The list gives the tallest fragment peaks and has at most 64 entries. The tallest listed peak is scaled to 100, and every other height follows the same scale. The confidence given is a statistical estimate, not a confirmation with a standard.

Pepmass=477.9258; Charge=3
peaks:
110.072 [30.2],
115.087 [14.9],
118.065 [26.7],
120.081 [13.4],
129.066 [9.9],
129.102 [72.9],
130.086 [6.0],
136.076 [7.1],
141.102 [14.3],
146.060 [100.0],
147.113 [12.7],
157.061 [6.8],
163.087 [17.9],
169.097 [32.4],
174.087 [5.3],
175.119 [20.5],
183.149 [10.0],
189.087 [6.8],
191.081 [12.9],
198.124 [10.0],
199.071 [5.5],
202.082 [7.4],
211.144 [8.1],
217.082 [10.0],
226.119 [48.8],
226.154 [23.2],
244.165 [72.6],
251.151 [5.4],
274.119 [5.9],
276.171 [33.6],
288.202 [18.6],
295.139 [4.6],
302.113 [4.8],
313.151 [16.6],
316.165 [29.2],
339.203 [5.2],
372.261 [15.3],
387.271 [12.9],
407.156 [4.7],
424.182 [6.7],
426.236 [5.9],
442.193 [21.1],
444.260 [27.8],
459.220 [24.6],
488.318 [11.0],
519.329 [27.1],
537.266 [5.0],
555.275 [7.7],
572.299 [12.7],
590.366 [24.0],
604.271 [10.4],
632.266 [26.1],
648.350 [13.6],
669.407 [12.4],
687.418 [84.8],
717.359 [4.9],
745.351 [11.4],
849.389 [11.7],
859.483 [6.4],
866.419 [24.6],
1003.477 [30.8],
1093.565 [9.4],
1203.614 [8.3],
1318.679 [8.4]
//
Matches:
1. IPQSEW(kyn)PAFKPK - 0.90
Modifications: oxidation to kynurenine on W6 | Explained intensity: 47% | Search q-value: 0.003 | Precursor neutral mass: 1430.756 Da | Order not shown by the fragments: none
Peak annotations: 120.08 = imm(F) | 129.10 = y_1-H2O | 130.09 = y_1-NH3 | 147.11 = y_1 | 183.15 = a_2 | 211.14 = b_2 | 226.15 = y_2-H2O | 244.17 = y_2 | 295.14 = internal PQS-H2O | 313.15 = internal PQS | 316.17 = internal PAF | 339.20 = b_3 | 372.26 = y_3 | 407.16 = internal SEW(kyn) | 426.24 = b_4 | 442.19 = internal PQSE | 444.26 = internal PAFK | 519.33 = y_4 | 537.27 = b_5-H2O | 555.28 = b_5 | 590.37 = y_5 | 632.27 = internal PQSEW(kyn) | 687.42 = y_6 | 717.36 = a_6 | 745.35 = b_6 | 1093.57 = y_9 | 1203.61 = y_10-H2O | 1318.68 = y_11

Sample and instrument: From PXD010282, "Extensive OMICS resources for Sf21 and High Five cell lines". Species listed for the study: Spodoptera frugiperda and Trichoplusia ni. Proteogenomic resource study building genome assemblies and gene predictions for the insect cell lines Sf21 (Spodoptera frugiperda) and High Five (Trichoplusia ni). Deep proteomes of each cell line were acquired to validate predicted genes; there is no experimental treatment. The sample: strain: Sf21; material: cells; extract: tryptic peptides, high pH reversed-phase prefractionated; method: MaxQuant Andromeda peak list, HCD FTMS. The protease here was trypsin. The software merged each recognised isotope cluster into one peak at charge 1.